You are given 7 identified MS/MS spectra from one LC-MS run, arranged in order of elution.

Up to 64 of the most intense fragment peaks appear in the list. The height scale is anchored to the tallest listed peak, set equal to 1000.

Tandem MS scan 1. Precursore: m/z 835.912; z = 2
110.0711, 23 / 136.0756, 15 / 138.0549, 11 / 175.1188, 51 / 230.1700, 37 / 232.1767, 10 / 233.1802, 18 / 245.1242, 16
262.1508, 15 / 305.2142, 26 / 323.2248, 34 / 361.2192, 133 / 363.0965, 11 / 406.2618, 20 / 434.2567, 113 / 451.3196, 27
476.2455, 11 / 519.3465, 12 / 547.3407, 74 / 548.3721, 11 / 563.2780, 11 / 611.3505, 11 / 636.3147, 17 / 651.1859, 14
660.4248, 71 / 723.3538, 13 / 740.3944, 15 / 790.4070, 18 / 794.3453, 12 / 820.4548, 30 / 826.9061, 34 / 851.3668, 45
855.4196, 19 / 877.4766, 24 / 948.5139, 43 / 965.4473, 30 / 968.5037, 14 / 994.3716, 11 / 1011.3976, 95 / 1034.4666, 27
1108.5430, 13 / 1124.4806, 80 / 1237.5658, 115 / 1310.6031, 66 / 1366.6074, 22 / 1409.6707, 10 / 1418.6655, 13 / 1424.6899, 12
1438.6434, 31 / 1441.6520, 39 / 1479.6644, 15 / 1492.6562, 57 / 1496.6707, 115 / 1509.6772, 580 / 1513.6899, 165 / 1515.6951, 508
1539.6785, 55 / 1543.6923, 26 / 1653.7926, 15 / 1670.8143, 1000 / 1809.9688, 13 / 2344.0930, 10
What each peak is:
- 175.12: y1+
- 245.12: y2-NH3+
- 262.15: y2+
- 305.21: tag ion
- 361.22: y3+
- 363.10: internal-C(+57.02)SD
- 406.26: a1+
- 434.26: b1+
- 476.25: y4+
- 519.35: a2+
- 547.34: b2+
- 563.28: y5+
- 660.42: b3+
- 794.35: y7+
- 820.45: b4+
- 826.91: precursor-H2O++
- 851.37: y8+
- 877.48: b5+
- 948.51: b6+
- 994.37: y9-NH3+
- 1011.40: y9+
- 1108.54: b7+
- 1124.48: y10+
- 1237.57: y11+
- 1310.60: b9+
- 1409.67: b10+
- 1670.81: precursor+
Candidate peptides:
- (+304.21)-ELIC(+57.02)GAC(+57.02)SDVSR [99%]

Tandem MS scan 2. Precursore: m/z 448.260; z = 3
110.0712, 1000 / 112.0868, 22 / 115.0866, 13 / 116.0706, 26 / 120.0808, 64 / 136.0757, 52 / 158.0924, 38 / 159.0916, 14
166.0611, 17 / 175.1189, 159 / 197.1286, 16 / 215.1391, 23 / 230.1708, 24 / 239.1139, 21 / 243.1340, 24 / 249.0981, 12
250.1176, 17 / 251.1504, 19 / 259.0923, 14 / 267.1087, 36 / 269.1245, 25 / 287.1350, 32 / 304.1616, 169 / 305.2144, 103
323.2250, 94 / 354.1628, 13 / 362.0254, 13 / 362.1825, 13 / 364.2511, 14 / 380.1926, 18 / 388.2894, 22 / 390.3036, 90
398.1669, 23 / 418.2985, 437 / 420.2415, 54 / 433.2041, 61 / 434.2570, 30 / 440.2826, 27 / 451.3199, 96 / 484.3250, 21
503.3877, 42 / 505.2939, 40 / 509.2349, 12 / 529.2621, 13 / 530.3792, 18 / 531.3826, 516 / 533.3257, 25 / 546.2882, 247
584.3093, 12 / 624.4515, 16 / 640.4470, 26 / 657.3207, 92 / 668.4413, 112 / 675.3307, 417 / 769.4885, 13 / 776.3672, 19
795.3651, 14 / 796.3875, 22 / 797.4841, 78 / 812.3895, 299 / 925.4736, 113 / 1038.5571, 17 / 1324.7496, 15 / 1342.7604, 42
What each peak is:
- 110.07: immonium H
- 112.09: immonium R-NH3
- 158.09: y1-NH3+
- 175.12: y1+
- 215.14: internal-EL-CO
- 239.11: internal-HE-CO
- 243.13: internal-EL
- 249.10: internal-HE-H2O
- 251.15: internal-LH
- 259.09: internal-EE
- 267.11: internal-HE
- 287.14: y2-NH3+
- 304.16: y2+
- 305.21: tag ion
- 362.18: internal-LHE-H2O
- 380.19: internal-LHE
- 390.30: a1+
- 418.30: b1+
- 433.20: y3+
- 503.39: a2+
- 509.23: internal-HELE
- 529.26: y4-NH3+
- 531.38: b2+
- 546.29: y4+
- 640.45: a3+
- 657.32: y5-H2O+
- 668.44: b3+
- 675.33: y5+
- 769.49: a4+
- 795.37: y6-NH3+
- 797.48: b4+
- 812.39: y6+
- 925.47: y7+
- 1342.76: precursor+
Candidate peptides:
- (+304.21)-LLHELEER [99%]

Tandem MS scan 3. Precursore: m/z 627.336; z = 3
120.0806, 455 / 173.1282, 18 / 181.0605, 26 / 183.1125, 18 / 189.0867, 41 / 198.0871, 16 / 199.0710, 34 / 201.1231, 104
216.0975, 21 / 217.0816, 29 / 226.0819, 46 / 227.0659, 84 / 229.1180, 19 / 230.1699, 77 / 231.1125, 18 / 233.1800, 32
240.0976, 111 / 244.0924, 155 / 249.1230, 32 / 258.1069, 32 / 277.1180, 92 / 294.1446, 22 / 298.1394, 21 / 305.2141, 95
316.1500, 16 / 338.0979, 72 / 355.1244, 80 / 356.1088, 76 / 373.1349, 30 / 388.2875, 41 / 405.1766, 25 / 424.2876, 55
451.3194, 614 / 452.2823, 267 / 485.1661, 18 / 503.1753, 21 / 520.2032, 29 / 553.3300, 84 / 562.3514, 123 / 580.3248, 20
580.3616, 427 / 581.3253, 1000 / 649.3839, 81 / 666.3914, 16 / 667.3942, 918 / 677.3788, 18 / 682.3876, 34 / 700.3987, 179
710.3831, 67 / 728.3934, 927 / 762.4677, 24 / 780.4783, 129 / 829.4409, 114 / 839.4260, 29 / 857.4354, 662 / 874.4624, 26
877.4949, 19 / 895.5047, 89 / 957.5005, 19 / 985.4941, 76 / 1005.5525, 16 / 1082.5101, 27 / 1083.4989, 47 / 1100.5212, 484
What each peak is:
- 120.08: immonium F
- 173.13: internal-LS-CO
- 183.11: internal-LS-H2O
- 189.09: internal-SE-CO
- 199.07: internal-SE-H2O
- 201.12: internal-LS
- 216.10: internal-QD-CO
- 217.08: internal-SE
- 229.12: internal-DL
- 240.10: internal-EQ-H2O
- 244.09: internal-QD
- 249.12: internal-EF-CO
- 258.11: internal-EQ
- 277.12: internal-EF
- 298.14: internal-DLS-H2O
- 305.21: tag ion
- 316.15: internal-DLS
- 355.12: internal-EQD-H2O
- 373.13: internal-EQD
- 405.18: internal-FEQ
- 424.29: a1+
- 451.32: y1+
- 452.28: b1+
- 520.20: internal-FEQD
- 553.33: a2+
- 562.35: y2-H2O+
- 580.36: y2+
- 581.33: b2+
- 649.38: y3-H2O+
- 667.39: y3+
- 700.40: a3+
- 710.38: b3-H2O+
- 728.39: b3+
- 762.47: y4-H2O+
- 780.48: y4+
- 829.44: a4+
- 839.43: b4-H2O+
- 857.44: b4+
- 877.49: y5-H2O+
- 895.50: y5+
- 957.50: a5+
- 985.49: b5+
- 1005.55: y6-H2O+
- 1082.51: b6-H2O+
- 1083.50: b6-NH3+
- 1100.52: b6+
Candidate peptides:
- (+304.21)-FEFEQDLSEK(+304.21) [99%]

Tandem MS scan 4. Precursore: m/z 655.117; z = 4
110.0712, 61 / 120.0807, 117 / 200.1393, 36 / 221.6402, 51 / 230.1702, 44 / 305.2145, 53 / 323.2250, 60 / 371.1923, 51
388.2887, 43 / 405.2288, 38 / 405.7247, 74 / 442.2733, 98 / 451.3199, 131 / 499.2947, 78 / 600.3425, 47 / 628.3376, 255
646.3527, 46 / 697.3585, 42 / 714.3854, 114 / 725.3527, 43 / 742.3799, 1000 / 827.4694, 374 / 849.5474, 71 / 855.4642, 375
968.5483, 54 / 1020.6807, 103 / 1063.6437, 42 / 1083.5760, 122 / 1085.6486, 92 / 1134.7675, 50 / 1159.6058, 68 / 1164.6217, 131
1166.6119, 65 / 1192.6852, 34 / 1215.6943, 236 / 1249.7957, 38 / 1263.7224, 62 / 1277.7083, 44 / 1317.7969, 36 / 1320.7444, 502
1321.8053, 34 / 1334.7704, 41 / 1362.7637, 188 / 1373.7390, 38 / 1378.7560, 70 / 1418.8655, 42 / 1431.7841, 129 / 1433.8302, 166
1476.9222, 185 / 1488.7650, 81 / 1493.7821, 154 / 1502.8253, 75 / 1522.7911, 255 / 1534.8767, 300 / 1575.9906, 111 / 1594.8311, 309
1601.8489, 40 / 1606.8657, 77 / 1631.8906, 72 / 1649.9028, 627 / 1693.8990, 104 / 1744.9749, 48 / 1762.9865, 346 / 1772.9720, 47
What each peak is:
- 110.07: immonium H
- 221.64: b1++
- 305.21: tag ion
- 371.19: internal-LGAE
- 442.27: b1+
- 451.32: y1+
- 499.29: b2+
- 600.34: a3+
- 628.34: b3+
- 714.39: a4+
- 725.35: b4-NH3+
- 742.38: b4+
- 827.47: a5+
- 849.55: y4+
- 855.46: b5+
- 968.55: b6+
- 1063.64: y6+
- 1083.58: b7+
- 1166.61: b8-H2O+
- 1192.69: y7+
- 1263.72: y8+
- 1320.74: y9+
- 1433.83: y10+
- 1534.88: y11+
- 1631.89: y12-H2O+
- 1649.90: y12+
- 1744.97: y13-H2O+
- 1762.99: y13+
Candidate peptides:
- (+304.21)-HGENIIDTLGAEVDRLEK(+304.21) [99%]

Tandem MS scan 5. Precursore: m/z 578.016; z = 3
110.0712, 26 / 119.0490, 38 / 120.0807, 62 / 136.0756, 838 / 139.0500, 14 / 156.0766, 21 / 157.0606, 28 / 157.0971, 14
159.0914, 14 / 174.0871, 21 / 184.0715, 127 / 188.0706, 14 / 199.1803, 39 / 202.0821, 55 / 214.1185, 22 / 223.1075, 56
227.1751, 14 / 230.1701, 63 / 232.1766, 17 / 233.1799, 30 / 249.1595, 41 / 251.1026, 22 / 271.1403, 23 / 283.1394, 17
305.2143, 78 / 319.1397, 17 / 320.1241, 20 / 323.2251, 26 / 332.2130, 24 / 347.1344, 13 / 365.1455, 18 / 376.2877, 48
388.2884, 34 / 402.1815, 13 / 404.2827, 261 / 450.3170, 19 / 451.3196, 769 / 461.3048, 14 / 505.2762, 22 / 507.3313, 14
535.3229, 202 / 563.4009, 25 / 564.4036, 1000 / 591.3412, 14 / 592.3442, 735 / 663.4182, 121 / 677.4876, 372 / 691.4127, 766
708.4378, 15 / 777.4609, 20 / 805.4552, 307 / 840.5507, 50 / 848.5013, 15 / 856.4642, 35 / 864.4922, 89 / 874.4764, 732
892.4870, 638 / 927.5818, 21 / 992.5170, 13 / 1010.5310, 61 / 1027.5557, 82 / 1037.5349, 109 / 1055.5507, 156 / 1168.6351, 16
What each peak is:
- 136.08: immonium Y
- 157.10: internal-GV
- 174.09: internal-NS-CO
- 184.07: internal-NS-H2O
- 199.18: internal-IL-CO
- 202.08: internal-NS
- 214.12: internal-VN
- 223.11: internal-SY-CO
- 227.18: internal-IL
- 251.10: internal-SY
- 271.14: internal-GVN
- 305.21: tag ion
- 347.13: internal-NSY-H2O
- 365.15: internal-NSY
- 376.29: a1+
- 402.18: internal-MGVN
- 404.28: b1+
- 451.32: y1+
- 507.33: a2+
- 535.32: b2+
- 564.40: y2+
- 592.34: b3+
- 663.42: a4+
- 677.49: y3+
- 691.41: b4+
- 777.46: a5+
- 805.46: b5+
- 840.55: y4+
- 864.49: a6+
- 874.48: b6-H2O+
- 892.49: b6+
- 927.58: y5+
- 1027.56: a7+
- 1037.53: b7-H2O+
- 1055.55: b7+
- 1168.64: b8+
Candidate peptides:
- (+304.21)-VMGVNSYILK(+304.21) [99%]

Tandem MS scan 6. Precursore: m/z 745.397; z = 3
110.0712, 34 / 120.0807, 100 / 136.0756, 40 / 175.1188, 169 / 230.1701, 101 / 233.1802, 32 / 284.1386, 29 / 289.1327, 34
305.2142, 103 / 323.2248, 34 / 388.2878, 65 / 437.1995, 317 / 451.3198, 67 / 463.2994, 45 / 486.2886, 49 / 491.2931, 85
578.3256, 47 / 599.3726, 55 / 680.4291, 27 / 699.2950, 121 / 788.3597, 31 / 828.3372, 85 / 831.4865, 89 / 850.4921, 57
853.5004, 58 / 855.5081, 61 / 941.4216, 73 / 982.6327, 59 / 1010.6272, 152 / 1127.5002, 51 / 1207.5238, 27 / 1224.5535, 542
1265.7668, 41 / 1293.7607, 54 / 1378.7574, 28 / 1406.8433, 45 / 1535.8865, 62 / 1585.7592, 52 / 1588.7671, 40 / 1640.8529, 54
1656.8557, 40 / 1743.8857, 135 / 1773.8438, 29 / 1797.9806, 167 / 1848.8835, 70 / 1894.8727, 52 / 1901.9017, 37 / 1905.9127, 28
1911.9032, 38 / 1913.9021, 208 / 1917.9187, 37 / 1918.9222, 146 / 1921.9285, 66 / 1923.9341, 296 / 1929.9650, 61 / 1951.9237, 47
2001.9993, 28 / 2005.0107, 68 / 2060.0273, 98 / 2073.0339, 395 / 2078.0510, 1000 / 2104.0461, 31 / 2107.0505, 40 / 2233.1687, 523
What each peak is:
- 120.08: immonium F
- 175.12: y1+
- 289.13: y2-NH3+
- 305.21: tag ion
- 437.20: y3+
- 463.30: a1+
- 491.29: b1+
- 578.33: b2+
- 699.30: y5+
- 788.36: internal-PWLEFD
- 828.34: y6+
- 941.42: y7+
- 982.63: a3+
- 1010.63: b3+
- 1127.50: y8+
- 1207.52: y9-NH3+
- 1224.55: y9+
- 1265.77: a5+
- 1293.76: b5+
- 1406.84: b6+
- 1535.89: b7+
- 1656.86: y10+
- 1743.89: y11+
- 1797.98: b9+
Candidate peptides:
- (+304.21)-WSK(+304.21)PWLEFDMMR [99%]

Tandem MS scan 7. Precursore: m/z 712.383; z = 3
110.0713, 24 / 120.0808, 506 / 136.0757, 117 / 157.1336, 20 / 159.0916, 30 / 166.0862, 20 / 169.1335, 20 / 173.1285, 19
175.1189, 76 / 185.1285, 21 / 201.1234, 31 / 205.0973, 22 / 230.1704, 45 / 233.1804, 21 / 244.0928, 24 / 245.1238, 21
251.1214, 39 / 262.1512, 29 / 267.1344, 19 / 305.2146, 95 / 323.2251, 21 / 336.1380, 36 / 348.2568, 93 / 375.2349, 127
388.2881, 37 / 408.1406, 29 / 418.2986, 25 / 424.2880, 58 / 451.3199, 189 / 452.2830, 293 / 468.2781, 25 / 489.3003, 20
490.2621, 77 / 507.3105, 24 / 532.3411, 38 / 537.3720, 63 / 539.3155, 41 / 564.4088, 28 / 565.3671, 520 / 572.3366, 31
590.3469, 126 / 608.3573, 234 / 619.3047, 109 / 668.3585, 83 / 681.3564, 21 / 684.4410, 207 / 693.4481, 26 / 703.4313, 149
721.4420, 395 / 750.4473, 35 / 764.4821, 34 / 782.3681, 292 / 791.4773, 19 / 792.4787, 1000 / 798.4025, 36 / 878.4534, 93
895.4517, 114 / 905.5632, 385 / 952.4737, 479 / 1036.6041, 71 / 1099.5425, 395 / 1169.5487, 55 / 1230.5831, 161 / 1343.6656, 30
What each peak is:
- 120.08: immonium F
- 136.08: immonium Y
- 157.13: internal-LA-CO
- 173.13: internal-LS-CO
- 175.12: y1+
- 185.13: internal-LA
- 201.12: internal-LS
- 205.10: internal-FG
- 245.12: y2-NH3+
- 262.15: y2+
- 305.21: tag ion
- 336.14: internal-MFG
- 375.23: y3+
- 408.14: internal-YED
- 489.30: b2-H2O+
- 490.26: y4+
- 507.31: b2+
- 590.35: b3-H2O+
- 608.36: b3+
- 619.30: y5+
- 693.45: a4+
- 703.43: b4-H2O+
- 721.44: b4+
- 764.48: a5+
- 782.37: y6+
- 792.48: b5+
- 895.45: y7+
- 905.56: b6+
- 952.47: y8+
- 1036.60: b7+
- 1099.54: y9+
- 1230.58: y10+
- 1343.67: y11+
Candidate peptides:
- (+304.21)-TTTLALMFGLYEDLSR [99%]

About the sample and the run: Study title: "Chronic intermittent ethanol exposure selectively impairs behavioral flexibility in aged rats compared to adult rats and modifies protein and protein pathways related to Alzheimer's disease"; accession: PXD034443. The biological source of the sample is Rattus norvegicus. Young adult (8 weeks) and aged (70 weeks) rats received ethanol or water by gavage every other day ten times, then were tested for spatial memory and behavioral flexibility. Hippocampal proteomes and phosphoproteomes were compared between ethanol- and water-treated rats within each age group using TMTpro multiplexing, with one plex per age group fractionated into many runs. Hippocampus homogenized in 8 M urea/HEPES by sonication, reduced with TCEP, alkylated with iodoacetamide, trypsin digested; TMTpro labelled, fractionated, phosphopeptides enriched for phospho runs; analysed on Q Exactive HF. The sample: material: hippocampus; time: young adult (8 weeks old at start); tmt mix: ethanol gavage and water gavage rats; fraction: 20. enzyme=trypsin. Source instrument: Q Exactive HF.